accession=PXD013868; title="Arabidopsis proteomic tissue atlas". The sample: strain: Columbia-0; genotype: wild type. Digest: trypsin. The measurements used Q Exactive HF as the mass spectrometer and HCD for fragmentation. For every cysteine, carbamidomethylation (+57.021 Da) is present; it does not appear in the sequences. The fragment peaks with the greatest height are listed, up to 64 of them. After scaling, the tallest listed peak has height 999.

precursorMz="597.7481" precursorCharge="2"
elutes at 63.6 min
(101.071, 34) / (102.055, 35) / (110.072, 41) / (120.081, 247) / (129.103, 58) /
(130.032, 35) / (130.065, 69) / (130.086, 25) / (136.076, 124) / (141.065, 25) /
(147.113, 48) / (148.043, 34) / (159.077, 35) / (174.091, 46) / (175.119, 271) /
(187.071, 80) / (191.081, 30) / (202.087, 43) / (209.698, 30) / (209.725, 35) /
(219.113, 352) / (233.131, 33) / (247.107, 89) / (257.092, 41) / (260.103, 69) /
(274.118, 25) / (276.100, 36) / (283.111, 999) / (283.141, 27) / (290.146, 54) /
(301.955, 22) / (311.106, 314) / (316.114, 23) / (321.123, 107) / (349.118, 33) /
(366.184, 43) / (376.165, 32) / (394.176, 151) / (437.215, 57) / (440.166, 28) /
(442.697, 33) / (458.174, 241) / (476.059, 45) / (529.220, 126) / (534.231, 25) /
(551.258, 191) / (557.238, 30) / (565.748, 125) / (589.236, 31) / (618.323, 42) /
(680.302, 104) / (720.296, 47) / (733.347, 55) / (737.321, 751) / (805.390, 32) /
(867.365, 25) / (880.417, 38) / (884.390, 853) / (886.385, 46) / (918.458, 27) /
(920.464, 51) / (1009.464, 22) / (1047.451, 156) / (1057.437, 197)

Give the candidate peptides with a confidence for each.
M(ox)YFGENFDR
Chance of being right: 99%

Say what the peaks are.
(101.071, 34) none / (102.055, 35) E immonium / (110.072, 41) none / (120.081, 247) F immonium / (129.103, 58) none /
(130.032, 35) none / (130.065, 69) none / (130.086, 25) none / (136.076, 124) Y immonium / (141.065, 25) none /
(147.113, 48) none / (148.043, 34) none / (159.077, 35) internal GE-CO / (174.091, 46) none / (175.119, 271) y1 /
(187.071, 80) internal GE / (191.081, 30) none / (202.087, 43) none / (209.698, 30) none / (209.725, 35) none /
(219.113, 352) none / (233.131, 33) none / (247.107, 89) b2-CH4SO / (257.092, 41) none / (260.103, 69) none /
(274.118, 25) none / (276.100, 36) none / (283.111, 999) a2 / (283.141, 27) none / (290.146, 54) y2 /
(301.955, 22) none / (311.106, 314) b2 / (316.114, 23) none / (321.123, 107) none / (349.118, 33) none /
(366.184, 43) none / (376.165, 32) none / (394.176, 151) b3-CH4SO / (437.215, 57) y3 / (440.166, 28) b3-H2O /
(442.697, 33) y7²⁺ / (458.174, 241) b3 / (476.059, 45) none / (529.220, 126) none / (534.231, 25) y4-NH3 /
(551.258, 191) y4 / (557.238, 30) none / (565.748, 125) parent-CH4SO²⁺ / (589.236, 31) parent-NH3²⁺ / (618.323, 42) none /
(680.302, 104) y5 / (720.296, 47) y6-NH3 / (733.347, 55) none / (737.321, 751) y6 / (805.390, 32) none /
(867.365, 25) y7-NH3 / (880.417, 38) none / (884.390, 853) y7 / (886.385, 46) none / (918.458, 27) none /
(920.464, 51) none / (1009.464, 22) none / (1047.451, 156) y8 / (1057.437, 197) none